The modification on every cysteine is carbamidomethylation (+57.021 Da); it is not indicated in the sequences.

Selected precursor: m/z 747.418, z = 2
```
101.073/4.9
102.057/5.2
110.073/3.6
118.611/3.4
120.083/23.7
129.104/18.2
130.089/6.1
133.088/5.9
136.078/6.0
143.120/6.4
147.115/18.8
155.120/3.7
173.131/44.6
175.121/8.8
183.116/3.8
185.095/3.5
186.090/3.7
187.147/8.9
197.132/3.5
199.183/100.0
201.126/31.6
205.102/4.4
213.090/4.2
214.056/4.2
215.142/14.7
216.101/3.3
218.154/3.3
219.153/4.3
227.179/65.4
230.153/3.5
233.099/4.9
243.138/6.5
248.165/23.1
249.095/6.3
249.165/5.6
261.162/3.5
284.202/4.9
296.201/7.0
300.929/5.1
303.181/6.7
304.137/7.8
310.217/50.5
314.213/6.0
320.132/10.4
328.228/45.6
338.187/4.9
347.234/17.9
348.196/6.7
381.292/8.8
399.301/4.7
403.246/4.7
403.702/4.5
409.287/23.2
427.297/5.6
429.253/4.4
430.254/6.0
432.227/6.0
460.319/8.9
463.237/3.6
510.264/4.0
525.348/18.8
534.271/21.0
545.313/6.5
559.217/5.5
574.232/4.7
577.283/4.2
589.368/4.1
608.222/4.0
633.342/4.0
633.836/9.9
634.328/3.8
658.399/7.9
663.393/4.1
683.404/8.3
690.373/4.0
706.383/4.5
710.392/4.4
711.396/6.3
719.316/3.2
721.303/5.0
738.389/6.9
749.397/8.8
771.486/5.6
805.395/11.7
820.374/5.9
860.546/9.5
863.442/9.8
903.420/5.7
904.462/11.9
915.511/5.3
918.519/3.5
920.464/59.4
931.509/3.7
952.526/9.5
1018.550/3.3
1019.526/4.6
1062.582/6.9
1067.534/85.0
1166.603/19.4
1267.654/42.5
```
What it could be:
#1 LITVFGNCEIVTK [0.99]
PTMs: only the fixed ones; Molecular formula: C67H112N16O20S; Calculated monoisotopic mass: 1492.7960 Da; Explained intensity: 69%; Bond coverage: 11 of 12; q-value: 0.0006; Neutral mass: 1492.821 Da; Order not fixed by the main ion series: none
Identified fragments:
- y1+, 147.115
- y2+, 248.165
- y3+, 347.234
- y4+, 460.319
- y5+, 589.368
- y6+, 749.397
- y7+, 863.442
- y7++, 432.227
- y8+, 920.464
- y9+, 1067.534
- y9++, 534.271
- y10+, 1166.603
- y11+, 1267.654
- y11++, 634.328
- b2+, 227.179
- b3+, 328.228
- b4+, 427.297
- y1-H2O+, 129.104
- y1-NH3+, 130.089
- y2-H2O+, 230.153
- b3-H2O+, 310.217
- b4-H2O+, 409.287
- a2+, 199.183
- a4+, 399.301
- int(TV-CO), 173.131
- int(TV-H2O), 183.116
- int(IT-CO), 187.147
- int(IT-H2O), 197.132
- int(TV), 201.126
- int(FG), 205.102
- int(IT), 215.142
- int(EI), 243.138
- int(ITV-H2O), 296.201
- int(ITV), 314.213
- int(TVF), 348.196
- E immonium, 102.057
- F immonium, 120.083
Likely also present: QGENFM(ox)ILLEQR, 2+, precursor 747.39. Ions: y1+ 175.121, b2+ 186.090, y2+ 303.181, y4+ 545.313, y5+ 658.399, y6+ 771.486, y7+ 918.519

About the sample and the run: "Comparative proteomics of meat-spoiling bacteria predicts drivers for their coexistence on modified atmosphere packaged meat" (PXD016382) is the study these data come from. The sample: material: bacterial cells; medium: meat simulation medium; time: exponential growth phase. Enzymatic digestion was performed using trypsin. Mass spectrometer: Q Exactive HF-X. Fragmentation method: HCD.